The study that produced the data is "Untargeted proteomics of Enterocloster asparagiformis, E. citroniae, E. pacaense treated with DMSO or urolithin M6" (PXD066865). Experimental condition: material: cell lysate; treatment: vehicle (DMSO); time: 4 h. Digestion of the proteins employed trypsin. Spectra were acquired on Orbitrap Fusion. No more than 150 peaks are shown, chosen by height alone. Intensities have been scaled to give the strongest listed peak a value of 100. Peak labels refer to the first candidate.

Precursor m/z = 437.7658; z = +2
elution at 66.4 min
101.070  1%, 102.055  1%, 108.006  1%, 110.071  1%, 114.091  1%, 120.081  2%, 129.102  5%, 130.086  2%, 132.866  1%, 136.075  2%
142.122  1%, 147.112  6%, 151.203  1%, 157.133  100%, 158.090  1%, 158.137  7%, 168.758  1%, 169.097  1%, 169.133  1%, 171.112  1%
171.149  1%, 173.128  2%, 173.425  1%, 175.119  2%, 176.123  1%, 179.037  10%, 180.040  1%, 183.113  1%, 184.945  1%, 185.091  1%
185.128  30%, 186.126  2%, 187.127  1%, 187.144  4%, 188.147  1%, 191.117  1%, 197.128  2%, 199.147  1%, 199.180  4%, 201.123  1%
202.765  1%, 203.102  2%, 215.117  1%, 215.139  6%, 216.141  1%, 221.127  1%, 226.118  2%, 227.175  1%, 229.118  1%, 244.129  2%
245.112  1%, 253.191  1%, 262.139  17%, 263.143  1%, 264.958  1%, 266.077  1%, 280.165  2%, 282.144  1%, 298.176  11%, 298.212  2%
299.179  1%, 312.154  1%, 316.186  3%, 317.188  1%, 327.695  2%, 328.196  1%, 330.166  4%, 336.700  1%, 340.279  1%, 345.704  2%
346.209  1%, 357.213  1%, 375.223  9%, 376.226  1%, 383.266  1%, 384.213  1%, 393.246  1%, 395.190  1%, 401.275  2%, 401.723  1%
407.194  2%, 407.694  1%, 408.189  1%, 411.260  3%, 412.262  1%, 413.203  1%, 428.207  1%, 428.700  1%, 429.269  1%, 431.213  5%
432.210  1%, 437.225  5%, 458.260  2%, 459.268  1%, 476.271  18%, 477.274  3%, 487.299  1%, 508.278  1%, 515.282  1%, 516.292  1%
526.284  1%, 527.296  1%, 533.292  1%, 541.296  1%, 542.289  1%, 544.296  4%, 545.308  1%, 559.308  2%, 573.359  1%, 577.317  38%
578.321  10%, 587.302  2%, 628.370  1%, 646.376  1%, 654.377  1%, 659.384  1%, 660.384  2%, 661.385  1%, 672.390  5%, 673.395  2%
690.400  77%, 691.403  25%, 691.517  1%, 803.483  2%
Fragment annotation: y(1) +K = 147.112 | y(2) +D = 262.139 | y(3) +L = 375.223 | y(4) +T = 476.271 | y(5) +T = 577.317 | y(6) +I = 690.400 | y(6)++ = 345.704 | y(7) +I = 803.483 | b(2) +AI = 185.128 | b(3) +I = 298.212 | y(1)-H2O = 129.102 | y(1)-NH3 = 130.086 | y(2)-H2O = 244.129 | y(2)-NH3 = 245.112 | y(3)-H2O = 357.213 | y(4)-H2O = 458.260 | y(5)-H2O = 559.308 | y(6)-H2O = 672.390 | y(6)-H2O++ = 336.700 | a(2) = 157.133 | int. TT-H2O = 185.091 | int. IT-CO = 187.144 | int. IT-H2O = 197.128 | int. II-CO = 199.180 | int. LD-CO = 201.123 | int. TT = 203.102 | int. IT = 215.139 | int. II = 227.175 | int. LD = 229.118 | int. ITT-H2O = 298.176 | int. TLD-H2O = 312.154 | int. ITT = 316.186 | int. TLD = 330.166 | int. IITT = 429.269 | int. TTLD = 431.213 | a(2) iso1 = 158.137 | int. IT-CO iso1 = 188.147 | int. IT iso1 = 216.141 | y(2) iso1 = 263.143 | int. ITT-H2O iso1 = 299.179 | int. ITT iso1 = 317.188 | y(6)++ iso1 = 346.209 | y(3) iso1 = 376.226 | y(4)-H2O iso1 = 459.268 | y(4) iso1 = 477.274 | y(5) iso1 = 578.321 | y(6)-H2O iso1 = 673.395 | y(6) iso1 = 691.403
Best candidate: AIITTLDK (99%)
Mods: none; Calculated monoisotopic mass: 873.5171 Da; Precursor neutral mass: 873.517 Da; Stretches of unproven order: none